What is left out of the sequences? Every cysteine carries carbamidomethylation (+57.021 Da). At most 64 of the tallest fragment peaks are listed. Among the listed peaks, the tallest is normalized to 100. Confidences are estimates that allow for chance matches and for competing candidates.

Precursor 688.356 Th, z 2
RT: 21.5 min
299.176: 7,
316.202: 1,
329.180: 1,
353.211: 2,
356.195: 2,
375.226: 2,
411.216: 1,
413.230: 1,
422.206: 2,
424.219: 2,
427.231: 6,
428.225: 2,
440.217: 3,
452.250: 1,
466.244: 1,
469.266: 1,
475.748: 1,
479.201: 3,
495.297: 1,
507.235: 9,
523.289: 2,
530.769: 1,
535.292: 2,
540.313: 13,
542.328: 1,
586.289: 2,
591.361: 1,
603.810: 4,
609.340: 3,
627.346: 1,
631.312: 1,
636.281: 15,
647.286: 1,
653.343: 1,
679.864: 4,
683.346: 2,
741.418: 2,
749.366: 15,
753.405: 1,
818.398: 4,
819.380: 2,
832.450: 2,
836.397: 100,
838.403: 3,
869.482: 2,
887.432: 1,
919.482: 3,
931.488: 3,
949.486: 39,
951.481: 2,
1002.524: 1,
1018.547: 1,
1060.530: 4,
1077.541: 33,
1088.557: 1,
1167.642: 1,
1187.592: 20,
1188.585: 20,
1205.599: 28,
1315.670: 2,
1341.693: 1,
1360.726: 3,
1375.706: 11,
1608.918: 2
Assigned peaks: 299.18: b3 | 356.20: int(VQQ) | 427.23: b4 | 466.24: y8-H2O²⁺ | 507.24: y4 | 523.29: b5-NH3 | 540.31: b5 | 609.34: b6-H2O | 627.35: b6 | 636.28: y5 | 749.37: y6 | 818.40: y7-H2O | 819.38: y7-NH3 | 836.40: y7 | 869.48: b8 | 949.49: y8 | 1060.53: y9-NH3 | 1077.54: y9 | 1187.59: y10-H2O | 1188.59: y10-NH3 | 1205.60: y10 | 1375.71: prec
Candidate: AVQQISLEMNSR
Estimated confidence: confident, 99%
PTMs: none
Elemental formula: C56H98N18O20S
Theoretical neutral mass: 1374.6925 Da
Explained intensity: 82%
Bond coverage: 7 of 11
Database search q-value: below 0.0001
Stretches of unproven order: A1-V2, M9-R12

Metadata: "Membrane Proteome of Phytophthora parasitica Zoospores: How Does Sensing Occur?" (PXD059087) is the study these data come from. The biological source of the sample is Phytophthora nicotianae. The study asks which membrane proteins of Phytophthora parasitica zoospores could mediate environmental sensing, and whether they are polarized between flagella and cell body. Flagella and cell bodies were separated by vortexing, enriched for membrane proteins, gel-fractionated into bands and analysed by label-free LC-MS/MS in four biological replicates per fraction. Sample conditions: material: zoospore flagella membrane fraction; time: zoospore stage; medium: V8 liquid medium, then 2% water agar for 7 days, zoospores released in water; extract: membrane-enriched (Mem-PER), SDS-PAGE gel band in-gel tryptic digest. Proteins were cut into peptides with trypsin. For these measurements the instrument was timsTOF Pro.